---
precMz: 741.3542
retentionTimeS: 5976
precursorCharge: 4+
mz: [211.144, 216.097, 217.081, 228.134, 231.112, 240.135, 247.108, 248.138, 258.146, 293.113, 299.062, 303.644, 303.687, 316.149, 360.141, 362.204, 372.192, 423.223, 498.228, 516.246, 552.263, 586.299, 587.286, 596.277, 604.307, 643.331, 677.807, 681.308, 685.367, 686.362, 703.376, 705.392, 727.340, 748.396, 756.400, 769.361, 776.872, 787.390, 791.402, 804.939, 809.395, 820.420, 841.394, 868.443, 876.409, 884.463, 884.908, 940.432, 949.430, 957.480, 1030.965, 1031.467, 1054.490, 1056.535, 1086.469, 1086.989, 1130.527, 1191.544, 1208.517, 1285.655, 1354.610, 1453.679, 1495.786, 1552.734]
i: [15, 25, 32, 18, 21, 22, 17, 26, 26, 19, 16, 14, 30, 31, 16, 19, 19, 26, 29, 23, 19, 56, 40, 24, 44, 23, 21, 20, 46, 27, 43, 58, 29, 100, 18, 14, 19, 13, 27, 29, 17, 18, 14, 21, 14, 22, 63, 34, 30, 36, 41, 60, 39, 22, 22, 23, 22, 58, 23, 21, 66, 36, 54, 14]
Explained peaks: 423.223: y3+, 552.263: y4+, 681.308: y5+, 809.395: y6+, 940.432: y7+, 1054.490: y8+, 1191.544: y9+, 596.277: y9++, 1354.610: y10+, 677.807: y10++, 1453.679: y11+, 727.340: y11++, 1552.734: y12+, 776.872: y12++, 841.394: y13++, 884.908: y14++, 949.430: y15++, 1030.965: y16++, 1130.527: y18++, 604.307: b6+, 703.376: b7+, 258.146: y2-H2O+, 791.402: y6-H2O+, 876.409: y14-NH3++, 1086.469: y17-NH3++, 372.192: b3-NH3+, 516.246: b5-NH3+, 586.299: b6-H2O+, 587.286: b6-NH3+, 685.367: b7-H2O+, 756.400: b8-H2O+, 884.463: b9-H2O+, 248.138: a2+, 216.097: SGA internal, 217.081: ES internal, 228.134: GAV internal, 293.113: YE internal, 316.149: SEV internal, 1031.467: y16++ iso1
Assignment: QFLSGAVAQYESEVVYHNMKEEFEK [99%]
Modifications: none
Molecular formula: C133H196N32O43S
Precursor error: +0.7 ppm
Matched intensity: 64%
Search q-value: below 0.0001
Organism: Streptococcus mutans
Precursor neutral mass: 2961.388 Da
Order taken from the database: Q1-A6, A8-Q9, F23-K25
Likely co-fragmented peptide: GVTEEVATVADGQVLPITQVHDPVFSQK/4 at m/z 741.89, with 362.204: y3+, 705.392: y6+, 820.420: y7+, 957.480: b10+, 1285.655: y11+, 1495.786: y13+

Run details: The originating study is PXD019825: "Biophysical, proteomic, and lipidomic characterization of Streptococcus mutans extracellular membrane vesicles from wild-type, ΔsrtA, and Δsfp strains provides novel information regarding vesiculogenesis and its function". Sample organism: Streptococcus mutans serotype C. The sample: material: cytoplasmic membrane; medium: Terleckyj defined medium; genotype: wild type. Digestion of the proteins employed trypsin. Instrument for these spectra: Q Exactive HF.